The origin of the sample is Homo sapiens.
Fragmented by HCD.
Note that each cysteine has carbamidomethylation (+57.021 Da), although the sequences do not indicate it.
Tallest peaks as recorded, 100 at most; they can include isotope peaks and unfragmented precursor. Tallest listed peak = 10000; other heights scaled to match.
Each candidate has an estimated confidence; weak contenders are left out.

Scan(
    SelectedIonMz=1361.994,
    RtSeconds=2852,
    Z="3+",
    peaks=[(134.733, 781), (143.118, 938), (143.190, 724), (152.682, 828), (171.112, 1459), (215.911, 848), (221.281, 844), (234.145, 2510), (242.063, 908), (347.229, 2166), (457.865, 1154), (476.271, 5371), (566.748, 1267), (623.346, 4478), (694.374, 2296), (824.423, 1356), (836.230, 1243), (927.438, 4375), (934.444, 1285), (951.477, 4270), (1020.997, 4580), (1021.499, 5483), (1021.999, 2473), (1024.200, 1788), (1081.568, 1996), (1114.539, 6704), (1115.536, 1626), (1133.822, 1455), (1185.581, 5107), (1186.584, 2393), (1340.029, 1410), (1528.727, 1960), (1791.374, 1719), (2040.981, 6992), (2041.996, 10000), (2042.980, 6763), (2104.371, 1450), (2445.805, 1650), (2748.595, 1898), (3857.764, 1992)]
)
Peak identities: 2041.996 -> y18 isotope, 2040.981 -> y18, 1114.539 -> y9, 1021.499 -> y18++ isotope, 476.271 -> y4, 1185.581 -> y10, 1020.997 -> y18++, 623.346 -> y5, 927.438 -> y16-NH3++, 951.477 -> y8, 234.145 -> y2, 1021.999 -> y18++ 2nd isotope, 1186.584 -> y10 isotope, 694.374 -> y6, 347.229 -> y3, 1528.727 -> y13, 1115.536 -> y9 isotope, 171.112 -> internal VA, 934.444 -> y8-NH3, 143.118 -> internal VA-CO
First choice: KGDYYRYLAEVAAGDDKKGIVDQSQQAYQEAFEISK
Est. probability: 90%
From protein: 14-3-3 protein zeta/delta (YWHAZ, P63104) | Organism: Homo sapiens